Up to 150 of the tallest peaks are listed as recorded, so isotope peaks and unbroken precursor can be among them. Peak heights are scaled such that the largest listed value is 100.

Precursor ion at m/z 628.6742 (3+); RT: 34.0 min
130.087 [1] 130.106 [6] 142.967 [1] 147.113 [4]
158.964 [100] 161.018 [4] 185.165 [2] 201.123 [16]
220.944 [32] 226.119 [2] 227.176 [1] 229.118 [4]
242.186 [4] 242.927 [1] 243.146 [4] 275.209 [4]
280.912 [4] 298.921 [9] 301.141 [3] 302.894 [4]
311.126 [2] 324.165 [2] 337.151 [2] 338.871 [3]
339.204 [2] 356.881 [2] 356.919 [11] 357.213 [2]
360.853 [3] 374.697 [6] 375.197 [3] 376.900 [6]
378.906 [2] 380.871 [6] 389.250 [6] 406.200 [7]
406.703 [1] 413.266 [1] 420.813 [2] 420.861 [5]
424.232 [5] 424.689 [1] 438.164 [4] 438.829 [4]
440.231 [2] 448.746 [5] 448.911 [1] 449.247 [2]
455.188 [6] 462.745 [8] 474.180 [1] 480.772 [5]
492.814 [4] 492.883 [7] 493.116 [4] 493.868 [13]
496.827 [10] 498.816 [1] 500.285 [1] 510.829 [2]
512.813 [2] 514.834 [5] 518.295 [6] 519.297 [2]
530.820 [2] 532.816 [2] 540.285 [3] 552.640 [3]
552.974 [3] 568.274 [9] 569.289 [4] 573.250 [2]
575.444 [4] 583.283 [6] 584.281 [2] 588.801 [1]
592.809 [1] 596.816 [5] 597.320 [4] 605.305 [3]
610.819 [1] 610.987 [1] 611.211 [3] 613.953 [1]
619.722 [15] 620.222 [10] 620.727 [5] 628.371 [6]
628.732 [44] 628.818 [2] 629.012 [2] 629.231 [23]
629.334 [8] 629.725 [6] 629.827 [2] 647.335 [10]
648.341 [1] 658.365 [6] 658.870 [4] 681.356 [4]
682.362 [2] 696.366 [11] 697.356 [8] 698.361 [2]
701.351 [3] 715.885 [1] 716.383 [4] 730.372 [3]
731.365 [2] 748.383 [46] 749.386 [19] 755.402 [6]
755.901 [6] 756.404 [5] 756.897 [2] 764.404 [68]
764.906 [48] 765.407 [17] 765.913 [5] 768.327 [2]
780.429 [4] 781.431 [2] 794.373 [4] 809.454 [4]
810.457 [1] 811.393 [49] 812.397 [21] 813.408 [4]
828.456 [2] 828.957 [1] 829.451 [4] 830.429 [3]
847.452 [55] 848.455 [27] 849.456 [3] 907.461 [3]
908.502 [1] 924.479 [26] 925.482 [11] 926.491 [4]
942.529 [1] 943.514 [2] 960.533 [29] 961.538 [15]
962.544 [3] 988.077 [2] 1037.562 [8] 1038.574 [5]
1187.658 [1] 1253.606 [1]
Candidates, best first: {"DLKPN(deam)GANILVTEENKK": "firm, 99%"}
PTMs: deamidation on N5
Formula: C81H138N22O29
Theoretical neutral mass: 1883.0000 Da
Error: +0.4 ppm
Bonds covered: 14 of 16
Protein's organism: Homo sapiens
Observed mass: 1883.001 Da
Interpreted peaks: 147.113: y1 | 275.209: y2 | 389.250: y3 | 518.295: y4 | 647.335: y5 | 748.383: y6 | 374.697: y6²⁺ | 847.452: y7 | 424.232: y7²⁺ | 960.533: y8 | 480.772: y8²⁺ | 1187.658: y10 | 658.365: y12²⁺ | 715.885: y13²⁺ | 764.404: y14²⁺ | 828.456: y15²⁺ | 552.640: y15³⁺ | 229.118: b2 | 569.289: b5 | 697.356: b7 | 811.393: b8 | 406.200: b8²⁺ | 924.479: b9 | 462.745: b9²⁺ | 1037.562: b10 | 130.087: y1-NH3 | 500.285: y4-H2O | 730.372: y6-H2O | 731.365: y6-NH3 | 830.429: y7-NH3 | 942.529: y8-H2O | 943.514: y8-NH3 | 755.402: y14-H2O²⁺ | 794.373: b8-NH3 | 907.461: b9-NH3 | 201.123: a2 | 227.176: int(IL) | 242.186: int(LK) | 243.146: int(NK) | 455.188: int(PN(deam)GAN) | 474.180: int(TEEN) | 568.274: int(PN(deam)GANI) | 375.197: y6²⁺ isotope | 406.703: b8²⁺ isotope | 519.297: y4 isotope | 552.974: y15³⁺ isotope | 648.341: y5 isotope | 658.870: y12²⁺ isotope | 698.361: b7 isotope | 749.386: y6 isotope | 755.901: y14-H2O²⁺ isotope | 756.404: y14-H2O²⁺ 2nd isotope | 764.906: y14²⁺ isotope | 765.407: y14²⁺ 2nd isotope | 765.913: y14²⁺ 3rd isotope | 812.397: b8 isotope | 828.957: y15²⁺ isotope | 848.455: y7 isotope | 849.456: y7 2nd isotope | 925.482: b9 isotope | 926.491: b9 2nd isotope | 961.538: y8 isotope | 962.544: y8 2nd isotope | 1038.574: b10 isotope

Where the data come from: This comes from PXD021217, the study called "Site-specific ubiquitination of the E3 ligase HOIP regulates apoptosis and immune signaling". The sample analysed here came from Homo sapiens. Experimental condition: strain: HEK293T; material: cells; extract: GST-linear TUBE pulldown, in-gel tryptic digest. Protease used: trypsin. Instrument used: Q Exactive. Fragmentation used: HCD.